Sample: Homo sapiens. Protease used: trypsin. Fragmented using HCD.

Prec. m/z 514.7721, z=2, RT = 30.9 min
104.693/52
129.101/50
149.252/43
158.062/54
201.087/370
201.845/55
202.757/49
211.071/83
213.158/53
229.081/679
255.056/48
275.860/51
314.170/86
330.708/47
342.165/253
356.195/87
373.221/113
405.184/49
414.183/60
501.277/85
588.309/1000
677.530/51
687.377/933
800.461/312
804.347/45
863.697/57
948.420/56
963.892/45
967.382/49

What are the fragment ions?
373.221 [y3 +PTR], 501.277 [y4 +Q], 588.309 [y5 +S], 687.377 [y6 +V], 800.461 [y7 +L], 229.081 [b2 +[+42.0106]-DA], 342.165 [b3 +L], 356.195 [y3-NH3], 211.071 [b2-H2O], 201.087 [a2], 314.170 [a3], 213.158 [internal-LV]

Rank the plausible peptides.
[+42.0106]-DALVSQPTR
How sure: 0.99